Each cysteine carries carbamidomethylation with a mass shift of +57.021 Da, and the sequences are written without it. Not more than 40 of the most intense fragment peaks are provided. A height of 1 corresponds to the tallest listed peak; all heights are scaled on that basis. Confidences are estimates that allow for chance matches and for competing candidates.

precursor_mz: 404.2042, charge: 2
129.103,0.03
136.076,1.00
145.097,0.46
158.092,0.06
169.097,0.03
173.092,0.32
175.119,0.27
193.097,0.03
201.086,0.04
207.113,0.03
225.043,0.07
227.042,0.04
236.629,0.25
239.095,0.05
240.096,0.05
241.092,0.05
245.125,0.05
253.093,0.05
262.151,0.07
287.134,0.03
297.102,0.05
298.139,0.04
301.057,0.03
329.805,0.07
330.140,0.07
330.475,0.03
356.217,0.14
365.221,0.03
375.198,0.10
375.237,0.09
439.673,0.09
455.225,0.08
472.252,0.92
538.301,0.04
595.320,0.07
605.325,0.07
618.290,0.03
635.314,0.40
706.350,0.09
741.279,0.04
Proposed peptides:
1. TAYPAER (99%)
PTMs: none
Intensity explained: 75%
Backbone bonds with an ion: 5 of 6
From protein: Beta-crystallin A4 (CRYBA4, P53673)
Residues: 84-90
Protein's organism: Homo sapiens
Precursor neutral mass: 806.394 Da
Termini: one end was not made by the enzyme
Fragment ions:
136.08,Imm-Y
472.25,y4
145.10,a2
635.31,y5
173.09,b2
175.12,y1
236.63,y4++
375.20,y3
706.35,y6
455.23,y4-NH3
158.09,y1-NH3
201.09,int AE
298.14,int PAE
618.29,y5-NH3
169.10,int PA
287.13,y2-NH3

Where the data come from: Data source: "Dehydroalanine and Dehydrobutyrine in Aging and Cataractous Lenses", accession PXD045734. The sample derives from Homo sapiens. Sample conditions: material: lens fiber cells; extract: urea-insoluble fraction; lens region: cortex. Digestion protease: trypsin. Tandem mass spectra were obtained on Q Exactive by means of HCD fragmentation.